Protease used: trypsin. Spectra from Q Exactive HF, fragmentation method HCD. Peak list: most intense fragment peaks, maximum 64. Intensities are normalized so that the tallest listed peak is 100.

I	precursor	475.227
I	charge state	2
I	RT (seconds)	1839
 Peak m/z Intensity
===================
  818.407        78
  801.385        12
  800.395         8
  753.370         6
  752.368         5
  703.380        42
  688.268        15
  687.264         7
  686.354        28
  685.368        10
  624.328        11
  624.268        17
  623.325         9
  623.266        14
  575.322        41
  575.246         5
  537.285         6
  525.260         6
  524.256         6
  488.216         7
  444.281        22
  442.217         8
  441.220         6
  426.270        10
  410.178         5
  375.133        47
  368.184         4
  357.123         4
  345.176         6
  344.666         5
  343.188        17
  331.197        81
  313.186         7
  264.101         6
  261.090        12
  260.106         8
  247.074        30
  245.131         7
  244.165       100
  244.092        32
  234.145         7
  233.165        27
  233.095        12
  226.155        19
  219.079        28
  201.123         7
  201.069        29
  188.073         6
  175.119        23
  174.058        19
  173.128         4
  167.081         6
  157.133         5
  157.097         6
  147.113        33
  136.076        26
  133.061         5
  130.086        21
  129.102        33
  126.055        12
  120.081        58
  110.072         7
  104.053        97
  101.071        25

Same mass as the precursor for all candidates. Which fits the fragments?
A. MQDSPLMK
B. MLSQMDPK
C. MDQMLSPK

Chosen: C (MDQMLSPK). The b and y ions that match come to 5 for A, 4 for B and 9 for C.

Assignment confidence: almost certain, 99%
Peaks accounted for: y(1) = 147.113; y(2) = 244.165; y(3) = 331.197; y(4) = 444.281; y(5) = 575.322; y(6) = 703.380; y(7) = 818.407; b(2) = 247.074; b(3) = 375.133; y(1)-H2O = 129.102; y(1)-NH3 = 130.086; y(2)-H2O = 226.155; y(3)-H2O = 313.186; y(4)-H2O = 426.270; y(6)-H2O = 685.368; y(6)-NH3 = 686.354; y(6)-H2O^2 = 343.188; y(7)-H2O = 800.395; y(7)-NH3 = 801.385; b(3)-H2O = 357.123; a(2) = 219.079; internal LS-CO = 173.128; internal LS = 201.123; internal DQ = 244.092; internal ML = 245.131; internal QM = 260.106; internal DQML = 488.216; Imm-Q = 101.071; Imm-M = 104.053